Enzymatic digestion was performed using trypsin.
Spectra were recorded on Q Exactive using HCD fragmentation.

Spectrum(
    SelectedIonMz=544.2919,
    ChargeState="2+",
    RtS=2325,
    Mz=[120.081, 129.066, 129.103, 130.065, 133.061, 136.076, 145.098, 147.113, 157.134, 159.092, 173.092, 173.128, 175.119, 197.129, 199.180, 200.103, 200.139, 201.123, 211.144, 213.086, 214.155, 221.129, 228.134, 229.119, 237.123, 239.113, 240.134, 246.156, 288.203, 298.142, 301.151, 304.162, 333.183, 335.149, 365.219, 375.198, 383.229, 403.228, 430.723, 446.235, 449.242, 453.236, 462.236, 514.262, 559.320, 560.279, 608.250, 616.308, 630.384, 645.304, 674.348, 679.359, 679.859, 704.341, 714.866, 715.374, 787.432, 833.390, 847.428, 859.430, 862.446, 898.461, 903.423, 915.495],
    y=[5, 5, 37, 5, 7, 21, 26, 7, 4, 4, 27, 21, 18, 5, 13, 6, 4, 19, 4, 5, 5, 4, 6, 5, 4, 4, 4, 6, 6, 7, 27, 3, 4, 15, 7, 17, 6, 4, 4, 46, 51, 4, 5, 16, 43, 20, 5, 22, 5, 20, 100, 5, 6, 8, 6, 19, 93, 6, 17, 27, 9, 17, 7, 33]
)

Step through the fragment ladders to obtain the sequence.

Precursor m/z 544.2919 at 2+ works out to 1086.569 Da neutral mass.

We read the y series from the C-terminus, starting from water plus a proton (19.018):
y1 175.119: +156.101 = R
y2 304.162: +129.043 = E
y3 375.198: +71.036 = A
y4 446.235: +71.037 = A
y5 559.320: +113.085 = L/I
y6 674.348: +115.028 = D
y7 787.432: +113.084 = L/I
y8 915.495: +128.063 = Q
Subtract the last y ion from the whole peptide (MH+): 172.08 = perhaps A + T (order unknown)

The b-ion series, read from the N-terminus, with a start of 1.007 (one proton):
b2 173.092: +172.085 = perhaps A + T (order unknown)
b3 301.151: +128.059 = Q

The steps fix {172.085}QLDLAAER, where a mass stands for residues that they leave open. I and L are not distinguished.

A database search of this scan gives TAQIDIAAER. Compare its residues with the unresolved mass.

TA weighs 172.085, for the gap of 172.085.
Peptide mass: 1086.567 Da (calculated).

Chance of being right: 0.99
Assigned peaks: 175.12 (y1) | 304.16 (y2) | 375.20 (y3) | 446.24 (y4) | 559.32 (y5) | 674.35 (y6) | 787.43 (y7) | 915.50 (y8) | 173.09 (b2) | 301.15 (b3) | 898.46 (y8-17) | 449.24 (y8-18^2) | 145.10 (a2) | 200.10 (AQ internal) | 201.12 (ID-28 internal) | 229.12 (ID internal)